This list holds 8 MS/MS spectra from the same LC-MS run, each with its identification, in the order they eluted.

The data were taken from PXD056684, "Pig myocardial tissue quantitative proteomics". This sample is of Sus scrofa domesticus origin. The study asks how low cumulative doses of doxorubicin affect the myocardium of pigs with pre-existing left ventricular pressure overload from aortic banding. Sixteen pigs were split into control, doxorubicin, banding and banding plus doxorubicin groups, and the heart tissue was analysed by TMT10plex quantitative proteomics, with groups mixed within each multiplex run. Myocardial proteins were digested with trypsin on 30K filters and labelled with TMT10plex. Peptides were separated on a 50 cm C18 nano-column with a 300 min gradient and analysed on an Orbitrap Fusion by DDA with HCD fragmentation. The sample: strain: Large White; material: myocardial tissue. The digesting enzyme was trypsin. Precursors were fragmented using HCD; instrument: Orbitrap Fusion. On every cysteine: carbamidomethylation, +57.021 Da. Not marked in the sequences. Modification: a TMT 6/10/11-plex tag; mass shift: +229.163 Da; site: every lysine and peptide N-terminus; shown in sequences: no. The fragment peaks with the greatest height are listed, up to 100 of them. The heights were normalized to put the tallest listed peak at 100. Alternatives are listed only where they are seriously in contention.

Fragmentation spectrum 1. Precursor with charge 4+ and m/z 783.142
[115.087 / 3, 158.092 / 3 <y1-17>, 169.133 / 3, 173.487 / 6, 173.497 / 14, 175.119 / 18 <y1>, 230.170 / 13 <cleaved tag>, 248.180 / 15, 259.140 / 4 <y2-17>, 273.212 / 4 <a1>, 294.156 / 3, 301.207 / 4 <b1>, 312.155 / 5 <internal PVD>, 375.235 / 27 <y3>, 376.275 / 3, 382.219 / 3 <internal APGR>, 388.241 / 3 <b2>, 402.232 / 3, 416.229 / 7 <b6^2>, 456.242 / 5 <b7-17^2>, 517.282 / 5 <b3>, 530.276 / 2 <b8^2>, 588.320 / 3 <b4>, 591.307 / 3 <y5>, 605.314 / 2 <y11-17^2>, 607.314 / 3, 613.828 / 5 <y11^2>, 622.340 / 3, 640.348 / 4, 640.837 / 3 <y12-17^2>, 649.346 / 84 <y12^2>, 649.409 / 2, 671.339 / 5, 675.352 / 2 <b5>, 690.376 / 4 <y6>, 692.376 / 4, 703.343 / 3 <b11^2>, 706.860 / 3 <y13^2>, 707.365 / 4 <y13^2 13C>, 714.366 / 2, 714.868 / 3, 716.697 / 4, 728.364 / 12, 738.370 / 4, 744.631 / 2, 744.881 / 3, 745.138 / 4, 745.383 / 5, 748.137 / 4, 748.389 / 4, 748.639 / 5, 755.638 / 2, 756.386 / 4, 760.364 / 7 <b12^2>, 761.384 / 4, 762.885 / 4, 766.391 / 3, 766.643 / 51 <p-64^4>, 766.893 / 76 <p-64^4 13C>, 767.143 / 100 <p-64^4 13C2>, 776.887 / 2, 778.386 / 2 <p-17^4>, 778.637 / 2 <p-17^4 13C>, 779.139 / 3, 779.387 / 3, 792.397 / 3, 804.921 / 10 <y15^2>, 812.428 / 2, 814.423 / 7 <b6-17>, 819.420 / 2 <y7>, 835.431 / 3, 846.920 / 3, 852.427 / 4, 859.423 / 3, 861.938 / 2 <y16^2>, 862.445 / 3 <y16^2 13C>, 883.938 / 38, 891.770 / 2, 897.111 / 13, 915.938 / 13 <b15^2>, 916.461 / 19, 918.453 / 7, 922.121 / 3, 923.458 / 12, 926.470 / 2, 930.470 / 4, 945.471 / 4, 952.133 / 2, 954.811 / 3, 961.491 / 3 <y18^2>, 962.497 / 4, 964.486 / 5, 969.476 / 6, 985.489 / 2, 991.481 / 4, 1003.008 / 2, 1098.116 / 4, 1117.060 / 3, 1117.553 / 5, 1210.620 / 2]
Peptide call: ASEASRPMM[+15.9949]AQNPVDAPGRPEVTDVTR at M+2 (confidence 90%); alternatively ASEASRPM[+15.9949]MAQNPVDAPGRPEVTDVTR at M+2 (confidence 10%)
Share of listed intensity explained: 62% | Cleavages seen: 18 of 26

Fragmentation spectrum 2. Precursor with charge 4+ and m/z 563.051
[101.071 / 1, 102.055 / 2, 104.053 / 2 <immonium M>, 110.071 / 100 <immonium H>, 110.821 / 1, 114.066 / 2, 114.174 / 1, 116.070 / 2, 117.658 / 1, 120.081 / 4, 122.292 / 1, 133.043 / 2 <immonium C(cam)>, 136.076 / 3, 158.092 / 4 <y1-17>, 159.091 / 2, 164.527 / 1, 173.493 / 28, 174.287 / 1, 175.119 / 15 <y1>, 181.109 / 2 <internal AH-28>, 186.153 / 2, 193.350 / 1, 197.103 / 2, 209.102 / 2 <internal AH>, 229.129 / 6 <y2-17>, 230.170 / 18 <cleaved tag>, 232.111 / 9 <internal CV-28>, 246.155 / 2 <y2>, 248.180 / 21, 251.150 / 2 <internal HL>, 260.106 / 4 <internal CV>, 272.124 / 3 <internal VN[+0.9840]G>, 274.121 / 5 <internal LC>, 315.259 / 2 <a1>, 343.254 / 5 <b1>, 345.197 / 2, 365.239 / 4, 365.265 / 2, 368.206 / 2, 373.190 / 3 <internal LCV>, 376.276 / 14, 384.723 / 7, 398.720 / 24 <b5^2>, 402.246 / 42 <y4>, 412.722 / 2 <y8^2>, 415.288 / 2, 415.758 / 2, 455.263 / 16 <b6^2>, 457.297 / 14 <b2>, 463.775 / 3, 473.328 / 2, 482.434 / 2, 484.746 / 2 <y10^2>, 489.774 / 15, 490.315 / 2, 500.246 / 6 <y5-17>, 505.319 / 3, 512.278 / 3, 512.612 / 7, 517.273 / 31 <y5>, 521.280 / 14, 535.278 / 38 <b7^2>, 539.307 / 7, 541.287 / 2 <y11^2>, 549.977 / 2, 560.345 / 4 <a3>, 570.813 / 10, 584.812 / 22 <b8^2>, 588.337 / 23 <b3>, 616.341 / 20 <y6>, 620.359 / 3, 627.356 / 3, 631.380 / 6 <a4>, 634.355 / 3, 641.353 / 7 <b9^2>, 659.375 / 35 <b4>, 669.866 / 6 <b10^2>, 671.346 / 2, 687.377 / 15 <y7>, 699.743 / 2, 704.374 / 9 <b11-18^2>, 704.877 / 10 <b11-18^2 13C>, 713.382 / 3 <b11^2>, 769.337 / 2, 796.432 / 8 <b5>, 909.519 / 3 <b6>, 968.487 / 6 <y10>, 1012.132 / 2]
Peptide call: INMAHLCVIGSHAVN[+0.9840]GVAR (confidence 99%)
Share of listed intensity explained: 73% | Cleavages seen: 17 of 18

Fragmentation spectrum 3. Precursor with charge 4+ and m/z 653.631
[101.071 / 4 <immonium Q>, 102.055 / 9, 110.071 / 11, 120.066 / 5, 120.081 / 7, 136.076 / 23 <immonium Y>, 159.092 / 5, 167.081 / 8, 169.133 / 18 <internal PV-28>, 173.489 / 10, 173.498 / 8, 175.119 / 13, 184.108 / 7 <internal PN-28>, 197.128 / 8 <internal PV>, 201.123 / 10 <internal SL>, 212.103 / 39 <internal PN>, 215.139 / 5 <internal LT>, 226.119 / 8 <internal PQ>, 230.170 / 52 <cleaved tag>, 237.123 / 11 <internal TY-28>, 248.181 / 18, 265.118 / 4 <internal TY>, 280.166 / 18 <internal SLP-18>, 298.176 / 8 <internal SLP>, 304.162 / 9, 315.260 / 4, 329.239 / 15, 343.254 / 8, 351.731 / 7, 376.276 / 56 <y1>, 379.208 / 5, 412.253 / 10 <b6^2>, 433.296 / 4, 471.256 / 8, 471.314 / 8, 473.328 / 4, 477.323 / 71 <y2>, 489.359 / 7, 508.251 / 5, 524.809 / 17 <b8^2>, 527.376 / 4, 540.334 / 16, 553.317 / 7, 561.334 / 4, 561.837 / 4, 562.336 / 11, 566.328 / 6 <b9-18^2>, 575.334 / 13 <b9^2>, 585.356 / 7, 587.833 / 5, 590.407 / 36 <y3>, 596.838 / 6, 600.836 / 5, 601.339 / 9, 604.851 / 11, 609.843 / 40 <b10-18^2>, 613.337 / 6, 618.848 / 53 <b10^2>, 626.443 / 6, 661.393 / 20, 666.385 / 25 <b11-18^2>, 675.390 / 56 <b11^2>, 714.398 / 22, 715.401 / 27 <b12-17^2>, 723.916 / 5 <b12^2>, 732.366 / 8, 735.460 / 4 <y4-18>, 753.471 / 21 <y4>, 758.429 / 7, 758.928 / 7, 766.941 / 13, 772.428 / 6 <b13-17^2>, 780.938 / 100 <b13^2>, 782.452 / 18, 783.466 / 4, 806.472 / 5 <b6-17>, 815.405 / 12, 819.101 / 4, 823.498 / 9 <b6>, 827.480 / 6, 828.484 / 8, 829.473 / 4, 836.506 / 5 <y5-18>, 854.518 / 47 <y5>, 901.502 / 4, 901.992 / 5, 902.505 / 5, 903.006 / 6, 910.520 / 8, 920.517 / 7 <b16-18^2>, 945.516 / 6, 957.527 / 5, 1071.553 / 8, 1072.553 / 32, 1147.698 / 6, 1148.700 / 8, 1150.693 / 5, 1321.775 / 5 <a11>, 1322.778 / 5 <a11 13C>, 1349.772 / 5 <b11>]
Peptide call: RTPAPAPQTSLPNPVTYLTK at M+1 (confidence 99%)
Share of listed intensity explained: 62% | Cleavages seen: 12 of 19

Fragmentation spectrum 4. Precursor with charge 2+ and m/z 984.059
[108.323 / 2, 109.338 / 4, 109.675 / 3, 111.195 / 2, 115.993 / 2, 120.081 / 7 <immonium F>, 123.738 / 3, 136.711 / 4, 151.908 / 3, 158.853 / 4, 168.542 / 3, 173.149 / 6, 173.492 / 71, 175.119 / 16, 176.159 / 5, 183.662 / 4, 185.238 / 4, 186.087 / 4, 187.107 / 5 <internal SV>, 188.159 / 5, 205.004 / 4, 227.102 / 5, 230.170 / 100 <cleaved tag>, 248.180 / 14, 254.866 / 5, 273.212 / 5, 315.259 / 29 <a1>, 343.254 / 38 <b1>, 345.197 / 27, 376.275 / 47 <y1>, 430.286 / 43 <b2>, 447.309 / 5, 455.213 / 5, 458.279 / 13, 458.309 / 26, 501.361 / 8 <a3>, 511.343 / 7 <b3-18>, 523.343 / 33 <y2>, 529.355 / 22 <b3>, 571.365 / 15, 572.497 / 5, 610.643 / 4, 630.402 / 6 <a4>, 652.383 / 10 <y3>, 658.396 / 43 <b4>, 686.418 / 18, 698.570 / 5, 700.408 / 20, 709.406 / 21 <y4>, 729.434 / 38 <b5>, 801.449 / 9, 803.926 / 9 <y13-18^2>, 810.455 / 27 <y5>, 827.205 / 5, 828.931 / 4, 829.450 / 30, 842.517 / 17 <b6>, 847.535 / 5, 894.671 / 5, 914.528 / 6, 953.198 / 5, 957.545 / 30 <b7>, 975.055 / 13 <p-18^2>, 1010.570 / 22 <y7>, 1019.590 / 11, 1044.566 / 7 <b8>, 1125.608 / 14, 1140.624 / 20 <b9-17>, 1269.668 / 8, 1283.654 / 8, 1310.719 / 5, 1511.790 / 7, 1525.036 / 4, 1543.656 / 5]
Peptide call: LSVEALN[+0.9840]SLTGEFK (confidence 99%)
Share of listed intensity explained: 57% | Cleavages seen: 13 of 13

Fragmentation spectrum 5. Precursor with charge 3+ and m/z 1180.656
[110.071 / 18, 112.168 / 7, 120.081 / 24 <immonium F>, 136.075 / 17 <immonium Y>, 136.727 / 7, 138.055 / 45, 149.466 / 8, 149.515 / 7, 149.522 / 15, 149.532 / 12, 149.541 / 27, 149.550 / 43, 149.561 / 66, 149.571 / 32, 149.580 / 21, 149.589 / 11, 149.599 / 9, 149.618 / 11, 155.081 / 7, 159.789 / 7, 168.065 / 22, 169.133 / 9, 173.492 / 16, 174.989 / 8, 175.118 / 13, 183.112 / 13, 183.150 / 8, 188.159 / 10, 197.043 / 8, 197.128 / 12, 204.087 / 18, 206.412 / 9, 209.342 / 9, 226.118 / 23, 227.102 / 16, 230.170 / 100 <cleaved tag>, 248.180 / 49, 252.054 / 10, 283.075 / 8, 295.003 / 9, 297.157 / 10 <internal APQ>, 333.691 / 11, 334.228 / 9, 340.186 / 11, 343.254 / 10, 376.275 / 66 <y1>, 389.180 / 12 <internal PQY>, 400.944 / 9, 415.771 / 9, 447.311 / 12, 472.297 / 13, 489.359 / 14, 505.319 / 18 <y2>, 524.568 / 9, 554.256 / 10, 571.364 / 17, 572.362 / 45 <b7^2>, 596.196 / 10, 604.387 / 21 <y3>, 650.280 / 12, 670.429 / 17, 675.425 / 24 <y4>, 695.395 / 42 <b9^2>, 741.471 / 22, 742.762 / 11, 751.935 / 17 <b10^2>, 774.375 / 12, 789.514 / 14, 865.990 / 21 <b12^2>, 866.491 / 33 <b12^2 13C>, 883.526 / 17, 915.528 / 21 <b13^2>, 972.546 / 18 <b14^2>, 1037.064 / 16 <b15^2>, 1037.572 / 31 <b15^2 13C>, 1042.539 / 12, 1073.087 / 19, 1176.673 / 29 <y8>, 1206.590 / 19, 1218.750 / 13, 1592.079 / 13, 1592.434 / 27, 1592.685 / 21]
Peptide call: AGLSLKDMDLVEVNEAFAPQYLAVEK at M+2 (confidence 90%)
Share of listed intensity explained: 36% | Cleavages seen: 12 of 25

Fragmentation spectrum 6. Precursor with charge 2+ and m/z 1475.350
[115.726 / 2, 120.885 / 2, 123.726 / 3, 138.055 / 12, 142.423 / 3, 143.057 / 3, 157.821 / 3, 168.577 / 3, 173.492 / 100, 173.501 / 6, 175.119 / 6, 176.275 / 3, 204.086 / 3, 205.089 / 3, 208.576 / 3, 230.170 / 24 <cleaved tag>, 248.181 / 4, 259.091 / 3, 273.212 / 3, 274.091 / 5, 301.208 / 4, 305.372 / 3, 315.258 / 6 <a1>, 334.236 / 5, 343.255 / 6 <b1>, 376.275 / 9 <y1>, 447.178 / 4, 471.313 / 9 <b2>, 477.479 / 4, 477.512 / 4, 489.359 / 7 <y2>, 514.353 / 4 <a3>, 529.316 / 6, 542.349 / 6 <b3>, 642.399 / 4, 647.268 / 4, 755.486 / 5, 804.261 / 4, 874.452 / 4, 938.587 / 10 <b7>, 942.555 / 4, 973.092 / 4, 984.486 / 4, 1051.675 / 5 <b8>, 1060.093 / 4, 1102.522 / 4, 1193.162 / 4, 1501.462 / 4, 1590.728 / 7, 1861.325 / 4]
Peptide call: IQAPSVILPLPGQSVDQLCVDLK at M+1 (confidence 85%)
Share of listed intensity explained: 25% | Cleavages seen: 7 of 22

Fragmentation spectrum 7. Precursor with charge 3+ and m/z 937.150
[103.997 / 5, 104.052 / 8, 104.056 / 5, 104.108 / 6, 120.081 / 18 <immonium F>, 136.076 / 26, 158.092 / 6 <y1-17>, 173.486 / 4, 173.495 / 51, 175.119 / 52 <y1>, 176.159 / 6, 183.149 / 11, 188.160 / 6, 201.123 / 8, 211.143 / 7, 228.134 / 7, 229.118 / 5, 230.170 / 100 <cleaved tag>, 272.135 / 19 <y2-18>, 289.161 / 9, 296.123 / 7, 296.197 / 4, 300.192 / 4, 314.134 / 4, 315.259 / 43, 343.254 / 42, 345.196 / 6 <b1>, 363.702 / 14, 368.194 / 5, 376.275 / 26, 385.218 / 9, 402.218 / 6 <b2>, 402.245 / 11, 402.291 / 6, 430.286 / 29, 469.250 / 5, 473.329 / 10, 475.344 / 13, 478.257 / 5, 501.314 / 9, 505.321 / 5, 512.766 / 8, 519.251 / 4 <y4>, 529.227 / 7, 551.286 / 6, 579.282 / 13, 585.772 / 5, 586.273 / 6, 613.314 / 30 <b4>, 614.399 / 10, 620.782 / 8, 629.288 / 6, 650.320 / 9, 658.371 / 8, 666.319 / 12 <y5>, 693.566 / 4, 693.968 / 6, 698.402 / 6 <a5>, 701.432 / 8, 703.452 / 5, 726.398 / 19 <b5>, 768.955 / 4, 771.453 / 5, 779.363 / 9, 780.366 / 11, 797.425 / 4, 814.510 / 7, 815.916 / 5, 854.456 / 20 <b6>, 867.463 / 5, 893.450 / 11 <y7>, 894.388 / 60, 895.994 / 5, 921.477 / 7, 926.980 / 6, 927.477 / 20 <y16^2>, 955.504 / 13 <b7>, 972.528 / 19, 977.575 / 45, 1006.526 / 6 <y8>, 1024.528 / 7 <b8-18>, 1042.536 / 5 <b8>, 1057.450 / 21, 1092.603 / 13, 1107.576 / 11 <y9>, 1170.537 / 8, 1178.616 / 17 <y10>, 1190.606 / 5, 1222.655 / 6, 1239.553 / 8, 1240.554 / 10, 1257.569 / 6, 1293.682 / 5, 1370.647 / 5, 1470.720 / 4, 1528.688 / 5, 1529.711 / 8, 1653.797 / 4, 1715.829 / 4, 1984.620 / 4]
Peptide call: DGPNIQTSFLDNVATLNIFQTDR at M+1 (confidence 99%)
Share of listed intensity explained: 32% | Cleavages seen: 14 of 22

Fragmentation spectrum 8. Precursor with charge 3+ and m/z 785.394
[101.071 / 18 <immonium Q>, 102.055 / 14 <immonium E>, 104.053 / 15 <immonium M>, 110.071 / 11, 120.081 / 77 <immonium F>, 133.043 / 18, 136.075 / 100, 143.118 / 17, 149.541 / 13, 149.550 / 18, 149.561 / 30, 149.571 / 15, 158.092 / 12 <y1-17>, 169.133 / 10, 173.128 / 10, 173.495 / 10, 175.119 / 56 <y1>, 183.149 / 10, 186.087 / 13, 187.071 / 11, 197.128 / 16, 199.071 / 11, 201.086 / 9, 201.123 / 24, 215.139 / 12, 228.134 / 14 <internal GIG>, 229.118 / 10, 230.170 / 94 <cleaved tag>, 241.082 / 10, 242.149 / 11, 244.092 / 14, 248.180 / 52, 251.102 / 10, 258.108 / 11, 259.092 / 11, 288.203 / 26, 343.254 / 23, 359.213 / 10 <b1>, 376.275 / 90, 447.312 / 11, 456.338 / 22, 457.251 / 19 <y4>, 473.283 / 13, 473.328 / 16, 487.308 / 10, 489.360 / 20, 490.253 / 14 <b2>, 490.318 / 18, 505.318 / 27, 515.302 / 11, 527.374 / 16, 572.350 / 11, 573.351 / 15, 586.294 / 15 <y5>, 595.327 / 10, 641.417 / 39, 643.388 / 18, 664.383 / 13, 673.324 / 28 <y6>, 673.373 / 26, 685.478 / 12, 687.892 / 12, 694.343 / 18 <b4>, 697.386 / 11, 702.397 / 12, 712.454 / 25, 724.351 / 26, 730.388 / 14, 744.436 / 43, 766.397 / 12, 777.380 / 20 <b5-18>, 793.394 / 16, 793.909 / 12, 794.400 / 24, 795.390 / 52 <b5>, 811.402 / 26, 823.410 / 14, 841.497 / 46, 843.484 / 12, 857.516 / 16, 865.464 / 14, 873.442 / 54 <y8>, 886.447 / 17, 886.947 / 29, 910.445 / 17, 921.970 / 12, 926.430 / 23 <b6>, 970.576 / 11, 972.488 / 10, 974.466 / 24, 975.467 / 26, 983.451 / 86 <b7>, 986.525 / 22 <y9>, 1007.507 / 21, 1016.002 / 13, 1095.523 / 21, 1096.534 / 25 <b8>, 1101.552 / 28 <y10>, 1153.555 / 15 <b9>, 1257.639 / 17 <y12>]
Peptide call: EMFGTMGIGVDISLSEQGPR at M+1 (confidence 99%)
Share of listed intensity explained: 34% | Cleavages seen: 15 of 19